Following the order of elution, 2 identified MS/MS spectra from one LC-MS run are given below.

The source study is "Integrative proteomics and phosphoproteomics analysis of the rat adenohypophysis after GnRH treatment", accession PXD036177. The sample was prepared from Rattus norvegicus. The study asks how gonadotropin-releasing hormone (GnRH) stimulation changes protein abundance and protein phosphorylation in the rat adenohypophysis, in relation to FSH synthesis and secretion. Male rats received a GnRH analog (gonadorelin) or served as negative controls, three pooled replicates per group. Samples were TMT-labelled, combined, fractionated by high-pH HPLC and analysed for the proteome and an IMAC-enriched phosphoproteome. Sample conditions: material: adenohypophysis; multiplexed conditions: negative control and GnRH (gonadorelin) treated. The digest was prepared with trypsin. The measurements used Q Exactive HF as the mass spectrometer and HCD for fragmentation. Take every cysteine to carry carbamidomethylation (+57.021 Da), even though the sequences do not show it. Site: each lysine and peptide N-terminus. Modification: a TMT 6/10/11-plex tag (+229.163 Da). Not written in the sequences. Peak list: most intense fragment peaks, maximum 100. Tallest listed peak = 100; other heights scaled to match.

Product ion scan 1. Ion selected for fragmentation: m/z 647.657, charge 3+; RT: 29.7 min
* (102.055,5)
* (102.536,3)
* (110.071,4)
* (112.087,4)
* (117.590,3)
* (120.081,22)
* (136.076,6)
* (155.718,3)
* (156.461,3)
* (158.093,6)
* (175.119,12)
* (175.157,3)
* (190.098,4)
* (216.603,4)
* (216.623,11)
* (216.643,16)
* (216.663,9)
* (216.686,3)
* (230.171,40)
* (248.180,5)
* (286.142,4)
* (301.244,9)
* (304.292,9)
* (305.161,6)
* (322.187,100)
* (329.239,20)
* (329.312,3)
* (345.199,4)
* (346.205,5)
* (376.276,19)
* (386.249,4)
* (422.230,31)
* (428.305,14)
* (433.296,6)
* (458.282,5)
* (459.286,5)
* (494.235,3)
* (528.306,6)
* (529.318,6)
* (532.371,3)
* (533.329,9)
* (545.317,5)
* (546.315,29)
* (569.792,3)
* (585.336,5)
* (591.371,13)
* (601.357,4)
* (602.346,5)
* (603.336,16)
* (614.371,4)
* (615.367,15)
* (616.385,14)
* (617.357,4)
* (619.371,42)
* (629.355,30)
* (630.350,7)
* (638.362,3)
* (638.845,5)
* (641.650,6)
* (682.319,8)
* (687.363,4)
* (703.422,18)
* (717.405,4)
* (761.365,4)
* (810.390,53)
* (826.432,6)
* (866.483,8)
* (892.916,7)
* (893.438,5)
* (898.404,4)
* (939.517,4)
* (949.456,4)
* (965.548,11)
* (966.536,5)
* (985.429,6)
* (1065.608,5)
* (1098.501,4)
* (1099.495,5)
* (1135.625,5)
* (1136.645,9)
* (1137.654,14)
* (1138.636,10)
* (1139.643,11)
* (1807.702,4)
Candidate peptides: {"NLRDDISSETSGDFR": "probable, 90%"}
Bond coverage: 7 of 14
Interpreted peaks: 102.055 [E immonium] | 112.087 [R-NH3 immonium] | 120.081 [F immonium] | 158.093 [y1-NH3+] | 175.119 [y1+] | 230.171 [intact tag] | 305.161 [y2-NH3+] | 322.187 [y2+] | 422.230 [b5++] | 494.235 [y4+] | 641.650 [precursor-H2O+++] | 682.319 [y6+] | 810.390 [b13++] | 826.432 [b5-NH3+] | 898.404 [y8+] | 939.517 [b6-NH3+] | 985.429 [y9+] | 1098.501 [y10+] | 1099.495 [y10+ M+1]

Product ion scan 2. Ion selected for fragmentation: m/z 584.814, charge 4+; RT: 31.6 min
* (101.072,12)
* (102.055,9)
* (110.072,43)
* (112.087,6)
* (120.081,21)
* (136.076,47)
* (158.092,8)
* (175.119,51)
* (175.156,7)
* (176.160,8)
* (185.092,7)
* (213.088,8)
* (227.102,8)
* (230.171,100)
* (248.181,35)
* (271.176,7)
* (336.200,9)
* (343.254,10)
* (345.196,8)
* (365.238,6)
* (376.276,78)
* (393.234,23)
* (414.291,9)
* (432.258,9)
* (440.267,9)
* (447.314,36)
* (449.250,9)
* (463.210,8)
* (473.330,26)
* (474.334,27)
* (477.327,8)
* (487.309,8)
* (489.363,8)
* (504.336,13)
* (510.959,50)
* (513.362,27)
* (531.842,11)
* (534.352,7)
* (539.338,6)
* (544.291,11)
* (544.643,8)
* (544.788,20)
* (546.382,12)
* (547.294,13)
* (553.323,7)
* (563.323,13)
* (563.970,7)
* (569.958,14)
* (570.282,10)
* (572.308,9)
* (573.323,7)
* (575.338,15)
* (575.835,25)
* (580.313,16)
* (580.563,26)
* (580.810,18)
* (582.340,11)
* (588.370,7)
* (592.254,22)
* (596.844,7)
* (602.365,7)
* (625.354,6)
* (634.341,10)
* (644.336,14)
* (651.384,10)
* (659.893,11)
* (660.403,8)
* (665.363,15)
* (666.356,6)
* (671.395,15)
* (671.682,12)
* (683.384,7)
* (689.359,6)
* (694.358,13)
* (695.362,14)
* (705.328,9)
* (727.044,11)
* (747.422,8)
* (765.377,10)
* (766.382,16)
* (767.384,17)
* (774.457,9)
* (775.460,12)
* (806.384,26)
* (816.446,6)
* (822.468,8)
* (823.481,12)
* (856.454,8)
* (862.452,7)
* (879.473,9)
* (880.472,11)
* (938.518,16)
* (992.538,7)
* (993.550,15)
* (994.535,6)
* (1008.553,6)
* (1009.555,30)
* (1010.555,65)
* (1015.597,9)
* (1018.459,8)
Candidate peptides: {"RGWAFKNPDTIEQCR": "probable, 95%"}
Bond coverage: 7 of 14
Interpreted peaks: 101.072 [Q immonium] | 102.055 [E immonium] | 112.087 [R-NH3 immonium] | 120.081 [F immonium] | 158.092 [y1-NH3+] | 175.119 [y1+] | 230.171 [intact tag] | 440.267 [b7+++] | 463.210 [y3+] | 510.959 [b9+++] | 544.643 [b10+++] | 569.958 [y12+++] | 580.313 [precursor-H2O++++] | 580.563 [precursor-NH3++++] | 580.810 [precursor-NH3++++ M+1] | 582.340 [b11+++] | 592.254 [y4+] | 625.354 [b12+++] | 651.384 [b7-NH3++] | 659.893 [b7++] | 683.384 [b4-NH3+] | 705.328 [y5+] | 806.384 [y6+] | 816.446 [b10++] | 992.538 [b13-H2O++] | 1018.459 [y8+]